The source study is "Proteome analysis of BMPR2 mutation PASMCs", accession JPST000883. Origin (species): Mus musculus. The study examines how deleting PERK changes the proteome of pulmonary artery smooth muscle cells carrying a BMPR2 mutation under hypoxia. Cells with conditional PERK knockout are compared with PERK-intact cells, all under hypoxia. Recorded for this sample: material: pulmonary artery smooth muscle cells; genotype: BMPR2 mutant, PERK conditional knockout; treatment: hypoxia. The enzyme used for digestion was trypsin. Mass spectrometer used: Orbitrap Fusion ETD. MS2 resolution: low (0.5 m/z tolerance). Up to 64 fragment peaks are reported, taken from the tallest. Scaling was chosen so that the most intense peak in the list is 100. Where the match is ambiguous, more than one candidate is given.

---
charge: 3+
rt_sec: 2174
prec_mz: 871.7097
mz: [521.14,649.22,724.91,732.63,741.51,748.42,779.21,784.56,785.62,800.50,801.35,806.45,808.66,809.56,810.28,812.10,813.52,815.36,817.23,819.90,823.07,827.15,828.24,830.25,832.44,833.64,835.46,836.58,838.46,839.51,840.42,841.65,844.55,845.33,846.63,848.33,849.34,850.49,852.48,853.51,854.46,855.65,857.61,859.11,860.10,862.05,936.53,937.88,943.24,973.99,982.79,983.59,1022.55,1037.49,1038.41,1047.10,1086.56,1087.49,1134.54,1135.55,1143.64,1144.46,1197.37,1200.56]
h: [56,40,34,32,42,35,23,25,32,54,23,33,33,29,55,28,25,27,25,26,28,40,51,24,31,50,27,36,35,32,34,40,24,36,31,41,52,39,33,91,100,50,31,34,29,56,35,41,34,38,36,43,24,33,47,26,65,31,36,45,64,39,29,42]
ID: TLINPKPC(cam)GQFC(cam)C(cam)C(cam)EVQGC(cam)ER
Estimated confidence: high, 99%
Molecular formula: C105H169N33O35S5; Backbone bonds with an ion: 10 of 20; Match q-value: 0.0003; Protein: Mechanosensitive cation channel TMEM63A (Tmem63a, Q91YT8); Residues: 296-316; Protein's organism: Mus musculus; Residues whose order the peaks leave open: T1-I3, P5-K6, P7-C8, Q10-C12, C14-E15, G18-R21
Peak labels: 521.14 [y4+] | 649.22 [y5+] | 748.42 [y6+] | 1037.49 [y8+] | 1197.37 [y9+] | 817.23 [y12++] | 845.33 [y13++] | 973.99 [y15++] | 1086.56 [y17++] | 1143.64 [y18++] | 1047.10 [b17++]